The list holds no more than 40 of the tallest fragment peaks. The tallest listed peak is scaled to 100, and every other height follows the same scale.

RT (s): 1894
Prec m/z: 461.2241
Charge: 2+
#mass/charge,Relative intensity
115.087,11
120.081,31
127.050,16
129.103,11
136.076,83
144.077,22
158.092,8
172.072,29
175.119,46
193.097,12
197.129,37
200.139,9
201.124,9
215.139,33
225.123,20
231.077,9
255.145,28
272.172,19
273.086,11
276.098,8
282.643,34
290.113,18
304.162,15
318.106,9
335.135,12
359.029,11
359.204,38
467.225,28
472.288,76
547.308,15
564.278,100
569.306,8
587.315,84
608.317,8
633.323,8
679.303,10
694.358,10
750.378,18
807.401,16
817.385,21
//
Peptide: NGYDLSPR, probability 99%
Modifications: none | Theoretical neutral mass: 920.4352 Da | Precursor error: -1.7 ppm | Explained intensity: 51% | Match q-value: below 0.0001 | Source protein: Proteasome subunit beta (Prosbeta4, Q9VJJ0) | Protein positions: 71-78 | Taxon: Drosophila melanogaster
Ion assignments:
136.076 → Y immonium
144.077 → a(2)
158.092 → y(1)-17
172.072 → b(2)
175.119 → y(1)
201.124 → int(LS)
255.145 → y(2)-17
272.172 → y(2)
318.106 → b(3)-17
335.135 → b(3)
359.204 → y(3)
472.288 → y(4)
569.306 → y(5)-18
587.315 → y(5)
750.378 → y(6)
807.401 → y(7)

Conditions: The sample under study is from Drosophila melanogaster. Enzyme used for proteolysis: trypsin. The instrument in this experiment was Q Exactive; ions were fragmented by HCD.